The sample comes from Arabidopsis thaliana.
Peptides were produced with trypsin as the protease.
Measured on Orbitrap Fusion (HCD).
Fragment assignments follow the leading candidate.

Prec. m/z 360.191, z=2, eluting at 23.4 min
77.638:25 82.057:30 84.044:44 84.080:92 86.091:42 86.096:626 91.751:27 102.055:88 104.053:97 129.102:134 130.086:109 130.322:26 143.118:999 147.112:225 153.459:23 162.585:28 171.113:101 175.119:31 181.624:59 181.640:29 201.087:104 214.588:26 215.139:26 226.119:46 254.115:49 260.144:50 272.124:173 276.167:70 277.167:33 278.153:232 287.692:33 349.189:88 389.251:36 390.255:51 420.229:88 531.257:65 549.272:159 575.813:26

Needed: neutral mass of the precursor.
It comes to 718.367 Da, via (m/z − 1.00728) × 2.

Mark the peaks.
84.044	imm E-H2O
84.080	imm K-NH3
86.096	imm L/I
102.055	imm E
104.053	imm M
129.102	y1-H2O
130.086	y1-NH3
143.118	a2
147.112	y1
171.113	b2
201.087	EA internal
254.115	EAA-H2O internal
260.144	y2-H2O
272.124	EAA internal
278.153	y2
349.189	y3
420.229	y4
531.257	y5-H2O
549.272	y5

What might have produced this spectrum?
GLEAAMK, high, 99%

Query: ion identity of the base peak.
Peak m/z 143.118 -> a2: the first 2 residues (GL), charge 1+, minus CO.

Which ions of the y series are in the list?
y1, y2, y3, y4 and y5.

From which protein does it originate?
Large ribosomal subunit protein uL5c (RPL5, O04603), residues 104 to 110.